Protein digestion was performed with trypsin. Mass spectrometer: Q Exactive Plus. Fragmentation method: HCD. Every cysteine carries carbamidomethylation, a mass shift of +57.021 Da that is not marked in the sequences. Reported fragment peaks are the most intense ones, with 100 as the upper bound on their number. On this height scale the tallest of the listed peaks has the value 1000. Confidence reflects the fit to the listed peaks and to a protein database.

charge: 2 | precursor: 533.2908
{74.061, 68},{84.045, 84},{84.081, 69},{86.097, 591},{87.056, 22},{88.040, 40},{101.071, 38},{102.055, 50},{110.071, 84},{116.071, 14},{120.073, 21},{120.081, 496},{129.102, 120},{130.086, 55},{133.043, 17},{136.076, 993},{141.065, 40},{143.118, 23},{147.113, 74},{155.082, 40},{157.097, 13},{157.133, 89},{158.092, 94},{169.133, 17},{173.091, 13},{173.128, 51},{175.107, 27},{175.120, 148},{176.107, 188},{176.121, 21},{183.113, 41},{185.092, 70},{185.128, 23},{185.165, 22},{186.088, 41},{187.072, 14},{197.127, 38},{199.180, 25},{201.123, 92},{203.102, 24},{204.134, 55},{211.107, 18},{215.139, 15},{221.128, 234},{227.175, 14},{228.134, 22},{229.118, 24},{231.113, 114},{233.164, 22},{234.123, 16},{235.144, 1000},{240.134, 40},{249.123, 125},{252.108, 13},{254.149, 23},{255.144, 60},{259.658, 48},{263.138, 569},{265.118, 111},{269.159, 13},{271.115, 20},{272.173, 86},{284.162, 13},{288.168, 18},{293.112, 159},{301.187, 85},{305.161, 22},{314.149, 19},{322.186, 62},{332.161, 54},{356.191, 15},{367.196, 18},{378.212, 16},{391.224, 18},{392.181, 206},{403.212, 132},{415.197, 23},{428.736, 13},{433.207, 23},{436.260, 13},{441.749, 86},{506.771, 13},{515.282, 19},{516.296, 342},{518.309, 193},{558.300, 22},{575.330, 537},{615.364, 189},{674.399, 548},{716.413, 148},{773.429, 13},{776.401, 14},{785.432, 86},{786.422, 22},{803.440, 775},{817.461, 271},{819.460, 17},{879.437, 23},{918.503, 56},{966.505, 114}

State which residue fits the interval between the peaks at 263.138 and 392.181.
The distance between the peaks is 129.043, which fits the residue mass of glutamate (E), 129.043.

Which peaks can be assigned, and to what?
175.12 y1 +R | 322.19 y2 +F | 518.31 y4 +PV | 259.66 y4²⁺ | 575.33 y5 +G | 288.17 y5²⁺ | 674.40 y6 +V | 803.44 y7 +E | 966.51 y8 +Y | 263.14 b2 +VY | 392.18 b3 +E | 158.09 y1-NH3 | 305.16 y2-NH3 | 558.30 y5-NH3 | 785.43 y7-H2O | 786.42 y7-NH3 | 235.14 a2 | 129.10 internal VG-CO | 155.08 internal GP | 157.10 internal VG | 169.13 internal PV-CO | 197.13 internal PV | 201.12 internal EV-CO | 211.11 internal EV-H2O | 229.12 internal EV | 254.15 internal VGP | 265.12 internal YE-CO | 293.11 internal YE | 84.05 imm. E-H2O | 102.06 imm. E | 120.08 imm. F | 136.08 imm. Y | 176.12 y1+i

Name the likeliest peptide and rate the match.
#1 VYEVGPVFR (0.99)